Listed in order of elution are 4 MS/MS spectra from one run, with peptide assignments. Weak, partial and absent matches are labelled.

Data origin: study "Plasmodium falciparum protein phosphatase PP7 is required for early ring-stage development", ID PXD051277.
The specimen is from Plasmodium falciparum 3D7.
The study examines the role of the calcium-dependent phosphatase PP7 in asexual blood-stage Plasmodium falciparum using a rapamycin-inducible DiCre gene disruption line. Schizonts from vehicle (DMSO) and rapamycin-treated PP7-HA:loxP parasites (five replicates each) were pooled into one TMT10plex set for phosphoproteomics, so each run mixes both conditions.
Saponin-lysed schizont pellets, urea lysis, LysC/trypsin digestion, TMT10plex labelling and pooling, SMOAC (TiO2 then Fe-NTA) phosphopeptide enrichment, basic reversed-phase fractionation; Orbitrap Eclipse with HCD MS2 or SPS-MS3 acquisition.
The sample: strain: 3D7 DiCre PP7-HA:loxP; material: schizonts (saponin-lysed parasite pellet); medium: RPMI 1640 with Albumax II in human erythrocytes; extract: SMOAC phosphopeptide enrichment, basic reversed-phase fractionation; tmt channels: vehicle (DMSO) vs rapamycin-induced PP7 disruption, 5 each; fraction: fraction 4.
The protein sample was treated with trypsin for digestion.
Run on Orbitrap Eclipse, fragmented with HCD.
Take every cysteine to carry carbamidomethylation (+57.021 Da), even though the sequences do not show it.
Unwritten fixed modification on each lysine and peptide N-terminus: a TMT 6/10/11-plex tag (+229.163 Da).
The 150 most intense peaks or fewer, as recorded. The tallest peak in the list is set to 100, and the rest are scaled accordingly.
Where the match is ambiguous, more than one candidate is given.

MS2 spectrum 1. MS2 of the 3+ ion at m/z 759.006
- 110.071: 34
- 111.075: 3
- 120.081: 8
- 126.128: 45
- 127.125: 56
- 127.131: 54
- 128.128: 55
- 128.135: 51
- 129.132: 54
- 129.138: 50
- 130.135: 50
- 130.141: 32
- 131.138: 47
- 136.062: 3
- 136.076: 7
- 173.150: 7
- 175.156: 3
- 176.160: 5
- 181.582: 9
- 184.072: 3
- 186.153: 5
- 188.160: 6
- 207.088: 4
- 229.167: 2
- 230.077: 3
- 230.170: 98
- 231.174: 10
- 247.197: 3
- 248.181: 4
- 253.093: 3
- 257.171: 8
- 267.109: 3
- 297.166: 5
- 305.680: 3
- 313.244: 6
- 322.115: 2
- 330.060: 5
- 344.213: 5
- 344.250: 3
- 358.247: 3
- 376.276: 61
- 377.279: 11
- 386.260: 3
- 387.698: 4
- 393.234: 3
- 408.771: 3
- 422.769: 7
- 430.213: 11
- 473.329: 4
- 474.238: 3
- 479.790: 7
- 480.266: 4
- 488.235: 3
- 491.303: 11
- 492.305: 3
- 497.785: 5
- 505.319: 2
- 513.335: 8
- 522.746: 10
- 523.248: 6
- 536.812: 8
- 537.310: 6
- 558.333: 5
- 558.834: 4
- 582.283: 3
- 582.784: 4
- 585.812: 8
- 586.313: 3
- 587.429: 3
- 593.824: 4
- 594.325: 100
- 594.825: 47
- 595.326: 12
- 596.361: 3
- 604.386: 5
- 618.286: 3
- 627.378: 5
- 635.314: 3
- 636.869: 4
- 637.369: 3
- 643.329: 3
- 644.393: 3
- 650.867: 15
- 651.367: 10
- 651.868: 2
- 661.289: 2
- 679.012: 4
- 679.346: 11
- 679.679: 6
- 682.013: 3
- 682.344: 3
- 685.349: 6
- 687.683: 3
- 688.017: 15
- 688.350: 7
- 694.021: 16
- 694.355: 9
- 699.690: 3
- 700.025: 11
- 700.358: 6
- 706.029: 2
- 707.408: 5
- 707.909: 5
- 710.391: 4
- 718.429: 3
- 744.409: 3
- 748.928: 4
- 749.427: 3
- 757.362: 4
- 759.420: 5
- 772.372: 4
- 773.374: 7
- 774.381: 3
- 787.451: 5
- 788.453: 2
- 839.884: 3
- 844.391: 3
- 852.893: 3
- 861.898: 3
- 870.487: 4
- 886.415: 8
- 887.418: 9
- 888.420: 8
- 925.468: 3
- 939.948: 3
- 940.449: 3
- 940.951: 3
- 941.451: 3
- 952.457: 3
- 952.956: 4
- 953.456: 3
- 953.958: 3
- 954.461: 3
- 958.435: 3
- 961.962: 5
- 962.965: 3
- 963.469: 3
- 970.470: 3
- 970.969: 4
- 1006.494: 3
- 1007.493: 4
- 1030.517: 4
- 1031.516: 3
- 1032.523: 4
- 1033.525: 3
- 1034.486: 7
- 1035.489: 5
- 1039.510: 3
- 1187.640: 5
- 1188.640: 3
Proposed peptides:
1) NCNRSNS(+79.97)FTS(+79.97)NIDK, probability 85%
2) NCNRSNS(+79.97)FT(+79.97)SNIDK, probability 10%
PTMs: phosphorylation on S7 and phosphorylation on S10 | Backbone bonds with an ion: 8 of 13 | Species: Plasmodium falciparum | Order not fixed by the main ion series: C2-N3, S5-N6, S7-S10
Explained peaks for the leading candidate: 376.276 y1 | 491.303 y2 | 604.386 y3 | 718.429 y4 | 344.213 b1 | 618.286 b3 | 387.698 b4++ | 488.235 b6++ | 787.451 y5-H3PO4 | 757.362 b4-NH3 | 844.391 b5-NH3 | 958.435 b6-NH3 | 522.746 b7-H3PO4++ | 120.081 immonium F | 230.170 tag ion | 126.128 reporter ion | 127.125 reporter ion | 127.131 reporter ion | 128.128 reporter ion | 128.135 reporter ion | 129.132 reporter ion | 129.138 reporter ion | 130.135 reporter ion | 130.141 reporter ion | 131.138 reporter ion | 231.174 tag ion isotope | 377.279 y1 isotope | 492.305 y2 isotope | 523.248 b7-H3PO4++ isotope | 788.453 y5-H3PO4 isotope

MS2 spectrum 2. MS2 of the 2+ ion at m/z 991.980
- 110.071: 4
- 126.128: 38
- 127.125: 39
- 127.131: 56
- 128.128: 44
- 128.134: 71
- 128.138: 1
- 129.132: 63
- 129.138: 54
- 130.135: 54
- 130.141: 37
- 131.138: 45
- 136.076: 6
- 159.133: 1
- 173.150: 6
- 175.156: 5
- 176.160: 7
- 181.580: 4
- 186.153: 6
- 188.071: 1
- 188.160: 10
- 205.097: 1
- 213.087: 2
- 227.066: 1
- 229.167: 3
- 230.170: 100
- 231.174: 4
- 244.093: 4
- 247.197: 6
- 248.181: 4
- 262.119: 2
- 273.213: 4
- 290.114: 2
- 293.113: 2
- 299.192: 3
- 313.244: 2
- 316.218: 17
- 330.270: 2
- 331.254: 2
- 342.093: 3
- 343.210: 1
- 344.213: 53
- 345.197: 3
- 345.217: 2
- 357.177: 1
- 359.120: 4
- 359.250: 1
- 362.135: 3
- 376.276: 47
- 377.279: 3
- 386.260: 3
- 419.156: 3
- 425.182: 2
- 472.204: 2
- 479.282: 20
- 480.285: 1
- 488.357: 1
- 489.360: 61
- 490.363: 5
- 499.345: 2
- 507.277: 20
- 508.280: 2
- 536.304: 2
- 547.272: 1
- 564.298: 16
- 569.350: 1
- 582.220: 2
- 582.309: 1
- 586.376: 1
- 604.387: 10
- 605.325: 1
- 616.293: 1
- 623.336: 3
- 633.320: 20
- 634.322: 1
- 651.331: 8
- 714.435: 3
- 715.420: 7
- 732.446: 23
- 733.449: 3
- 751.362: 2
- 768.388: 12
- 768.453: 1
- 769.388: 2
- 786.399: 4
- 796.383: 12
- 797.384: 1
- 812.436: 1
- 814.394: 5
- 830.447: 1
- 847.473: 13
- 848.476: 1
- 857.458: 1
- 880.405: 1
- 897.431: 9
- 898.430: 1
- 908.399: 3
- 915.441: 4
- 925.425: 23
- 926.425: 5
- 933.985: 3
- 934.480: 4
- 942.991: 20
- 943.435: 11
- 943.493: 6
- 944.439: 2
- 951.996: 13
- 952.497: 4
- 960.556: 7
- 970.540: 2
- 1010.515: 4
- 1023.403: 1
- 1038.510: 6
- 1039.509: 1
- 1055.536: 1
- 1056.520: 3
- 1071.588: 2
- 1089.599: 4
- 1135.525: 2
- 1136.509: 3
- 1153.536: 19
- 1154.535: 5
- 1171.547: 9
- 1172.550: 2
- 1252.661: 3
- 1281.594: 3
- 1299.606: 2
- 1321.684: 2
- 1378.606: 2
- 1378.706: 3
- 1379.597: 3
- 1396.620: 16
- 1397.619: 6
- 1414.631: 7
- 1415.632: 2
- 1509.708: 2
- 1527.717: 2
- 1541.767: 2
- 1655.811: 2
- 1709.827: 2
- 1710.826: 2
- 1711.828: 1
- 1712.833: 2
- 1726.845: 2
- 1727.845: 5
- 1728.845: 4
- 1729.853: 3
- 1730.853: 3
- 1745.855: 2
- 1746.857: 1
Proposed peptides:
1) NYGS(+79.97)YEIDQDIK, probability 99%
PTMs: phosphorylation on S4 | Backbone bonds with an ion: 11 of 11 | Species: Plasmodium falciparum | Order not fixed by the main ion series: none
Explained peaks: 376.276 y1 | 489.360 y2 | 604.387 y3 | 732.446 y4 | 847.473 y5 | 960.556 y6 | 1089.599 y7 | 1252.661 y8 | 344.213 b1 | 507.277 b2 | 564.298 b3 | 1023.403 b6 | 359.250 y1-NH3 | 586.376 y3-H2O | 714.435 y4-H2O | 715.420 y4-NH3 | 830.447 y5-NH3 | 1071.588 y7-H2O | 1321.684 y9-H3PO4 | 1378.706 y10-H3PO4 | 1541.767 y11-H3PO4 | 547.272 b3-NH3 | 633.320 b4-H3PO4 | 796.383 b5-H3PO4 | 925.425 b6-H3PO4 | 1038.510 b7-H3PO4 | 1153.536 b8-H3PO4 | 1281.594 b9-H3PO4 | 1396.620 b10-H3PO4 | 1509.708 b11-H3PO4 | 316.218 a1 | 479.282 a2 | 536.304 a3 | 942.991 prec-H3PO4++ | 244.093 int(DQ) | 293.113 int(YE) | 357.177 int(IDQ) | 359.120 int(DQD) | 472.204 int(IDQD) | 136.076 immonium Y | 230.170 tag ion | 126.128 reporter ion | 127.125 reporter ion | 127.131 reporter ion | 128.128 reporter ion | 128.134 reporter ion | 128.138 reporter ion | 129.132 reporter ion | 129.138 reporter ion | 130.135 reporter ion | 130.141 reporter ion | 131.138 reporter ion | 231.174 tag ion isotope | 345.217 b1 isotope | 377.279 y1 isotope | 480.285 a2 isotope | 490.363 y2 isotope | 508.280 b2 isotope | 634.322 b4-H3PO4 isotope | 733.449 y4 isotope | 797.384 b5-H3PO4 isotope | 848.476 y5 isotope | 926.425 b6-H3PO4 isotope | 943.493 prec-H3PO4++ isotope | 1039.509 b7-H3PO4 isotope | 1154.535 b8-H3PO4 isotope | 1397.619 b10-H3PO4 isotope

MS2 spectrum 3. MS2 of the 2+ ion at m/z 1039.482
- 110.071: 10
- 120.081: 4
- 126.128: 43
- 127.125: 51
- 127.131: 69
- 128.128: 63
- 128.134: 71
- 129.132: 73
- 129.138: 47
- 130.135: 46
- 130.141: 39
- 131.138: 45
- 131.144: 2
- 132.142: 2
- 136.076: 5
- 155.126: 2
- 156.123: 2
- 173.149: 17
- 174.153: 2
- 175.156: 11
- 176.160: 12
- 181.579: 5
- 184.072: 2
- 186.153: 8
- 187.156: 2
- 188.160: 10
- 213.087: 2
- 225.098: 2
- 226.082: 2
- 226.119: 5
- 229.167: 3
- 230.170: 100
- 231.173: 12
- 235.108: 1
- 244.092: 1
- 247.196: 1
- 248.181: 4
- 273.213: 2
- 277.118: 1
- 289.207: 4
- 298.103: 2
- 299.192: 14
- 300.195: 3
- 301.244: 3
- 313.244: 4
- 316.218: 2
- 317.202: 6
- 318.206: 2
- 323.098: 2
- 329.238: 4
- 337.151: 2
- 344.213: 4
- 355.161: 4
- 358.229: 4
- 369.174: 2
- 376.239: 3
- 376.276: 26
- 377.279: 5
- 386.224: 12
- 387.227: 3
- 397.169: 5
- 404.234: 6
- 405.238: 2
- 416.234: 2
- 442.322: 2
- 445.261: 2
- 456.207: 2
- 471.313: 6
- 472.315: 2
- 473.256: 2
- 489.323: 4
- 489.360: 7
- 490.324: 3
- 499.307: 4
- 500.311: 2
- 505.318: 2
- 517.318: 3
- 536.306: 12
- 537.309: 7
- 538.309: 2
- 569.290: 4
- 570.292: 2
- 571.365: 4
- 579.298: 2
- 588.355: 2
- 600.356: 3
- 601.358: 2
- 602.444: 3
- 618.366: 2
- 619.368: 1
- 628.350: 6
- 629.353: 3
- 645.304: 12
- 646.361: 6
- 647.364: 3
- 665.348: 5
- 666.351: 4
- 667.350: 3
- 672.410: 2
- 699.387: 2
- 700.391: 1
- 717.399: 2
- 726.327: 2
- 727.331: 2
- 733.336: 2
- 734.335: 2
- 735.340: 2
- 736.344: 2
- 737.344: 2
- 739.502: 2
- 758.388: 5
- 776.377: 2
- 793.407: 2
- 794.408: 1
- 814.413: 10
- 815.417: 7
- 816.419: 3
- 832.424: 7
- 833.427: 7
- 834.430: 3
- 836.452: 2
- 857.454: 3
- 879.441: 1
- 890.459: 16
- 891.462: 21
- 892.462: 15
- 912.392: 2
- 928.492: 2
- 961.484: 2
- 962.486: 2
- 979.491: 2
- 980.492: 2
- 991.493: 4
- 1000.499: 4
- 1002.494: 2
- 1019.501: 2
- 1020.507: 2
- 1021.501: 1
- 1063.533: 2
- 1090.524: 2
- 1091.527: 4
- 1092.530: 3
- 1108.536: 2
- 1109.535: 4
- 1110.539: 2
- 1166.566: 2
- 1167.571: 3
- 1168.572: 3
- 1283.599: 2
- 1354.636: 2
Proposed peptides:
1) S(+79.97)SIEADFEPQECK, probability 80%
2) SS(+79.97)IEADFEPQECK, probability 20%
Species: Plasmodium falciparum
Explained peaks for the leading candidate: 376.276 y1 | 536.306 y2 | 665.348 y3 | 793.407 y4 | 890.459 y5 | 1019.501 y6 | 1166.566 y7 | 397.169 b1 | 726.327 b4 | 912.392 b6 | 776.377 y4-NH3 | 386.224 b2-H3PO4 | 499.307 b3-H3PO4 | 628.350 b4-H3PO4 | 699.387 b5-H3PO4 | 814.413 b6-H3PO4 | 961.484 b7-H3PO4 | 1090.524 b8-H3PO4 | 369.174 a1 | 456.207 a2 | 569.290 a3 | 337.151 int(EPQ-H2O) | 355.161 int(EPQ) | 120.081 immonium F | 230.170 tag ion | 126.128 reporter ion | 127.125 reporter ion | 127.131 reporter ion | 128.128 reporter ion | 128.134 reporter ion | 129.132 reporter ion | 129.138 reporter ion | 130.135 reporter ion | 130.141 reporter ion | 131.138 reporter ion | 131.144 reporter ion | 132.142 reporter ion isotope | 231.173 tag ion isotope | 377.279 y1 isotope | 387.227 b2-H3PO4 isotope | 500.311 b3-H3PO4 isotope | 537.309 y2 isotope | 538.309 y2 2nd isotope | 570.292 a3 isotope | 629.353 b4-H3PO4 isotope | 666.351 y3 isotope | 667.350 y3 2nd isotope | 700.391 b5-H3PO4 isotope | 727.331 b4 isotope | 794.408 y4 isotope | 815.417 b6-H3PO4 isotope | 816.419 b6-H3PO4 2nd isotope | 962.486 b7-H3PO4 isotope | 1020.507 y6 isotope | 1167.571 y7 isotope | 1168.572 y7 2nd isotope

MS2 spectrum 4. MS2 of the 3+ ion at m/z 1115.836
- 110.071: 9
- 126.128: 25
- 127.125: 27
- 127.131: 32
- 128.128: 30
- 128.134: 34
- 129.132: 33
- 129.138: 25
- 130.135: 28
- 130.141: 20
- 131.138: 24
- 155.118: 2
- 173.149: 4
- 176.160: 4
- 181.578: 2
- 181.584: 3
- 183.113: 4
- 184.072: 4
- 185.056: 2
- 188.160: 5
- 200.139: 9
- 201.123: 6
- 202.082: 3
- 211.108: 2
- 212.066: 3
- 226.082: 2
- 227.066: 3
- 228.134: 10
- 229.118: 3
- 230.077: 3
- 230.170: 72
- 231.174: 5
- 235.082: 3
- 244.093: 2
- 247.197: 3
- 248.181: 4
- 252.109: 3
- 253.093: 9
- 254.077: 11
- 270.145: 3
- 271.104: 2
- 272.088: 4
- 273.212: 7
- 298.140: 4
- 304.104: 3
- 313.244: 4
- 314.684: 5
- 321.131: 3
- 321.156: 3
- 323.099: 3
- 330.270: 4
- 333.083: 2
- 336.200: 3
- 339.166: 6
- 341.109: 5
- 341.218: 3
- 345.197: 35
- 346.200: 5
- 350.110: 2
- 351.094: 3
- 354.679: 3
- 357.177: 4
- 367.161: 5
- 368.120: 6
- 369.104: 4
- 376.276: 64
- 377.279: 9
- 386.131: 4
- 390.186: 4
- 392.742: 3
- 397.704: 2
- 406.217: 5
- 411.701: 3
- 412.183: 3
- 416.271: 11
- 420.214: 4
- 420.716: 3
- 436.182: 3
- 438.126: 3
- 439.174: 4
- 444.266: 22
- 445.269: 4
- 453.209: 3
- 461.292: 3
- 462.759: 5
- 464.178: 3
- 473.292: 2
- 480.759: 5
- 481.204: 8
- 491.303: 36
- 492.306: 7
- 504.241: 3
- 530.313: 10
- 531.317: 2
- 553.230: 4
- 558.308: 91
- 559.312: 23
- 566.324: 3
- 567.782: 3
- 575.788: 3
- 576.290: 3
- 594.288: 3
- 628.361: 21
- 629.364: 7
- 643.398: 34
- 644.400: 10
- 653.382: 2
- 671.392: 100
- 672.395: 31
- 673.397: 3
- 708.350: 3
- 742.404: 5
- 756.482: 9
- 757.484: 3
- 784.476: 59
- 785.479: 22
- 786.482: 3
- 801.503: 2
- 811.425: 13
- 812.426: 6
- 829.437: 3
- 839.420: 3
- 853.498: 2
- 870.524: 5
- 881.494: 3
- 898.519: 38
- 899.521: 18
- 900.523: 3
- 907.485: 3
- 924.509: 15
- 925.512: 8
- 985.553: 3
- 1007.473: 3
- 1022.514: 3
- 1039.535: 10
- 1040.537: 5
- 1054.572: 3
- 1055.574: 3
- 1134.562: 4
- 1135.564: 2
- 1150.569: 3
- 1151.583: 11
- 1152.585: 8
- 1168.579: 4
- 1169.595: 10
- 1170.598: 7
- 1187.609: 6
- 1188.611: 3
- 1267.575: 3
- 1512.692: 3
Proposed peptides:
1) DVNLINSS(+79.97)DINLEDNNEDIS(+79.97)NHDK, probability 95%
PTMs: phosphorylation on S8 and phosphorylation on S20 | Backbone bonds with an ion: 12 of 23 | Species: Plasmodium falciparum | Order not fixed by the main ion series: S8-D9, I10-S20
Explained peaks: 376.276 y1 | 491.303 y2 | 628.361 y3 | 314.684 y3++ | 742.404 y4 | 345.197 b1 | 444.266 b2 | 558.308 b3 | 671.392 b4 | 784.476 b5 | 898.519 b6 | 985.553 b7 | 1267.575 b9 | 473.292 y2-H2O | 811.425 y5-H3PO4 | 406.217 y5-H3PO4++ | 924.509 y6-H3PO4 | 462.759 y6-H3PO4++ | 1039.535 y7-H3PO4 | 1168.579 y8-H3PO4 | 653.382 b4-H2O | 881.494 b6-NH3 | 1054.572 b8-H3PO4 | 1169.595 b9-H3PO4 | 416.271 a2 | 530.313 a3 | 643.398 a4 | 756.482 a5 | 870.524 a6 | 184.072 int(NS-H2O) | 200.139 int(NL-CO) | 201.123 int(DI-CO) | 202.082 int(NS) | 226.082 int(NE-H2O) | 228.134 int(NL) | 229.118 int(DI) | 230.077 int(DN) | 244.093 int(NE) | 252.109 int(NH) | 253.093 int(HD) | 339.166 int(NLE-H2O) | 341.218 int(NLI) | 357.177 int(NLE) | 110.071 immonium H | 230.170 tag ion | 126.128 reporter ion | 127.125 reporter ion | 127.131 reporter ion | 128.128 reporter ion | 128.134 reporter ion | 129.132 reporter ion | 129.138 reporter ion | 130.135 reporter ion | 130.141 reporter ion | 131.138 reporter ion | 231.174 tag ion isotope | 346.200 b1 isotope | 377.279 y1 isotope | 445.269 b2 isotope | 492.306 y2 isotope | 531.317 a3 isotope | 559.312 b3 isotope | 629.364 y3 isotope | 644.400 a4 isotope | 672.395 b4 isotope | 673.397 b4 2nd isotope | 757.484 a5 isotope | 785.479 b5 isotope | 786.482 b5 2nd isotope | 812.426 y5-H3PO4 isotope | 899.521 b6 isotope | 900.523 b6 2nd isotope | 925.512 y6-H3PO4 isotope | 1040.537 y7-H3PO4 isotope | 1055.574 b8-H3PO4 isotope | 1170.598 b9-H3PO4 isotope